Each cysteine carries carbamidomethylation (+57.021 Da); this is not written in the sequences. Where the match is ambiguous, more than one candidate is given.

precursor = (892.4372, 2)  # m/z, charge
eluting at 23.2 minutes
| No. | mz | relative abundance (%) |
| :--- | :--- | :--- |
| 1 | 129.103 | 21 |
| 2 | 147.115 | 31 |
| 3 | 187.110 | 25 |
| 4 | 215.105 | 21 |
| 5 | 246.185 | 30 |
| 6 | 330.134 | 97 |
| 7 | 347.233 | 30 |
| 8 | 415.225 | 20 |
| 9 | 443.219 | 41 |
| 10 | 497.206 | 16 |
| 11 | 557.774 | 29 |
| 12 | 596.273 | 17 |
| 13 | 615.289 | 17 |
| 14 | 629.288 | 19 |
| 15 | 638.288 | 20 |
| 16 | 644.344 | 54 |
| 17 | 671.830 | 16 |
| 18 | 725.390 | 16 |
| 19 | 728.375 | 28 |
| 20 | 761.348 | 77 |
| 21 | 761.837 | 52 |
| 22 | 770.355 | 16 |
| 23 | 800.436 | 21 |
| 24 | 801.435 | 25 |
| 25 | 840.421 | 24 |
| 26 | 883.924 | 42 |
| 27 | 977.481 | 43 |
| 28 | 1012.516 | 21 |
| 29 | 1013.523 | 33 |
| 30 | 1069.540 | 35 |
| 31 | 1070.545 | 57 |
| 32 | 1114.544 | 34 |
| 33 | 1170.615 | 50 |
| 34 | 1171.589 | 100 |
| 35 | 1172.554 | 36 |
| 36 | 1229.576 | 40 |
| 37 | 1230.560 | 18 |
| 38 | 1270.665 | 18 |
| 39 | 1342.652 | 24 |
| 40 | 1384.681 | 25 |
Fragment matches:
644.344 y6
883.924 prec-NH3++
1069.540 y11
1384.681 y14
800.436 y8
1012.516 y10
596.273 b7-H2O
497.206 b6-H2O
Peptide call: GAEAAN[+0.9840]VTGPDGVPVEGSR 0.35
Precursor neutral mass: 1782.860 Da

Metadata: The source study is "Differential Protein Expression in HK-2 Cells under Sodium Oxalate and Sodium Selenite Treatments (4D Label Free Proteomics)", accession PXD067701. This sample is of Homo sapiens origin. Conditions of this sample: strain: HK-2; material: cells. Protein cleavage by trypsin. Peptides were fragmented with HCD and the spectra were recorded on Q Exactive.